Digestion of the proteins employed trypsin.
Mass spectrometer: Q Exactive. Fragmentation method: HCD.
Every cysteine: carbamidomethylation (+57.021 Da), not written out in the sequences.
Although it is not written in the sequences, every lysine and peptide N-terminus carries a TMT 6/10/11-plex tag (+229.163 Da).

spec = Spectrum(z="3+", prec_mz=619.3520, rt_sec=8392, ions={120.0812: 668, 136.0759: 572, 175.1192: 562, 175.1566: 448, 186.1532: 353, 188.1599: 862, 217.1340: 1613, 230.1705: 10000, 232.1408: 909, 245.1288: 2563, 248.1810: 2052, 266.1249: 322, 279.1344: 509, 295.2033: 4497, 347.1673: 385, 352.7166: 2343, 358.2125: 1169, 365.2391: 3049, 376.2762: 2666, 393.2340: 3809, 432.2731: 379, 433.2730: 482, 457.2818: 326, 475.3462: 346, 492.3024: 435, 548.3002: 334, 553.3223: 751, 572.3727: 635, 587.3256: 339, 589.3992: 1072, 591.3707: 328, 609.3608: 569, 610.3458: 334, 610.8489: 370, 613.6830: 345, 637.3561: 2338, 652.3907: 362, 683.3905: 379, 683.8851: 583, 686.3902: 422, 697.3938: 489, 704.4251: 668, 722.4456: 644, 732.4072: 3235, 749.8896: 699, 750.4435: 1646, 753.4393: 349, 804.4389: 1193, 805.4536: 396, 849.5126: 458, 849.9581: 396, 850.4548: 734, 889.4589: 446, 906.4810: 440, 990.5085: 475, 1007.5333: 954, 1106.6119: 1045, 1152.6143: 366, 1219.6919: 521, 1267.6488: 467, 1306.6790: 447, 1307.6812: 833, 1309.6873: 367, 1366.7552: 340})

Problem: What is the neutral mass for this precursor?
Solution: 1855.034 Da; that is (m/z − 1.00728) times 3.

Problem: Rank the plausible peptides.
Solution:
1. YPFIVTSDDGRK (confidence 90%)

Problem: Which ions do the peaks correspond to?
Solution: 376.2762 [y1 +K] | 589.3992 [y3 +GR] | 295.2033 [y3(2+)] | 704.4251 [y4 +D] | 352.7166 [y4(2+)] | 906.4810 [y6 +SD] | 1007.5333 [y7 +T] | 1106.6119 [y8 +V] | 1219.6919 [y9 +I] | 610.3458 [y9(2+)] | 1366.7552 [y10 +F] | 683.8851 [y10(2+)] | 732.4072 [y11(2+) +P] | 393.2340 [b1 +Y] | 637.3561 [b3 +PF] | 750.4435 [b4 +I] | 849.5126 [b5 +V] | 1152.6143 [b8 +TSD] | 1267.6488 [b9 +D] | 572.3727 [y3-NH3] | 889.4589 [y6-NH3] | 990.5085 [y7-NH3] | 365.2391 [a1] | 609.3608 [a3] | 722.4456 [a4] | 217.1340 [int(PF-CO)] | 245.1288 [int(PF)] | 358.2125 [int(PFI)] | 457.2818 [int(PFIV)] | 120.0812 [imm(F)] | 136.0759 [imm(Y)] | 230.1705 [cleaved tag] | 610.8489 [y9(2+) isotope]

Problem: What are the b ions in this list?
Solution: b1, b3, b4, b5, b8 and b9.

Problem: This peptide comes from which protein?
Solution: 5'-nucleotidase (NT5E, P21589), residues 263 to 274.

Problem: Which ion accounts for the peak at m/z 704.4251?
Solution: Peak m/z 704.4251 -> y4: the last 4 residues (DGRK), charge 1+.

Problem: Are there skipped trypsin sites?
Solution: The sequence shows 1: after R11.